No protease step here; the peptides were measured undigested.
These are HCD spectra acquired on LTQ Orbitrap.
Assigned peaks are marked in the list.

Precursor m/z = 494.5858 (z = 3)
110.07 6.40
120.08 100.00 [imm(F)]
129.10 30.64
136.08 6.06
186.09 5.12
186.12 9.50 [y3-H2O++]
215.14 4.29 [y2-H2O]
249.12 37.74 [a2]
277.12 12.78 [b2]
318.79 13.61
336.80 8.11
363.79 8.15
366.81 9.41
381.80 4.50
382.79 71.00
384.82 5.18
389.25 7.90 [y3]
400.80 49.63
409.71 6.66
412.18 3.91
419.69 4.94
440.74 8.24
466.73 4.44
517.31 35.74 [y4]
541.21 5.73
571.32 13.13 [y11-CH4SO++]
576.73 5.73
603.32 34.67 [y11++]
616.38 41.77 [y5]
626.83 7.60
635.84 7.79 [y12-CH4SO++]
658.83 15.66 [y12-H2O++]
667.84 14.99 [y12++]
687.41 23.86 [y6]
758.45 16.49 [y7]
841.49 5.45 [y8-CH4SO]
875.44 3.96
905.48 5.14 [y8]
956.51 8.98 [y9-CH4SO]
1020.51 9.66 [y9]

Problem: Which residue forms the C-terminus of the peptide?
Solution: The residue is leucine or isoleucine (L/I).

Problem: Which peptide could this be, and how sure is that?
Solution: {"FEGKDM(+15.99)AAVQRTL": "99%"}

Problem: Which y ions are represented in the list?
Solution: y3, y4, y5, y6, y7, y8, y9, y11 and y12.

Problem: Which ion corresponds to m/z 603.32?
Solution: At m/z 603.32: y11++, corresponding to the last 11 residues (GKDMAAVQRTL), charge 2+.